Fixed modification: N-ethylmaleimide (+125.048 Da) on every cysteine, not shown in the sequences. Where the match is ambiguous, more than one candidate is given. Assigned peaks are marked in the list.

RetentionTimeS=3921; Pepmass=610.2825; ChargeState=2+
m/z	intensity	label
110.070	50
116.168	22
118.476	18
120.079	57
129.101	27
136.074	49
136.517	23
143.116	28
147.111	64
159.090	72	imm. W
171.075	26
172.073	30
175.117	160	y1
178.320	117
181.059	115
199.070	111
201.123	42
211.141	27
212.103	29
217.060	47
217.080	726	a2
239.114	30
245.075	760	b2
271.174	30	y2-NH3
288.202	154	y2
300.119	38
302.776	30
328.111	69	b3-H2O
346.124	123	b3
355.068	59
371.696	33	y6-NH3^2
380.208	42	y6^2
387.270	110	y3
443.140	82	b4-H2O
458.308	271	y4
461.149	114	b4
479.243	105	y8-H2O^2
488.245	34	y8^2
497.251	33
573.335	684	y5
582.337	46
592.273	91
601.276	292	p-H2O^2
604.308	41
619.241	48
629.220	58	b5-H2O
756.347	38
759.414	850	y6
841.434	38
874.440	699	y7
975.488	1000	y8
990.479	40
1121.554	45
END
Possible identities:
1) DETDWDAVLR, probability 99%
Calculated mass: 1218.5517 Da
Precursor error: -1.0 ppm
Share of listed intensity explained: 82%
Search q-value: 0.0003
Precursor neutral mass: 1218.550 Da
Order not shown by the fragments: D1-E2

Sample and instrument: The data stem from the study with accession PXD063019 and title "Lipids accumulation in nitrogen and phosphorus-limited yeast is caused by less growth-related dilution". Species listed for the study: Yarrowia lipolytica and Rhodotorula toruloides. Sample details: strain: IFO0880; material: cells; method: label-free data-dependent acquisition, Orbitrap Fusion Lumos. Cleaved with trypsin. Fragment ions were generated by HCD.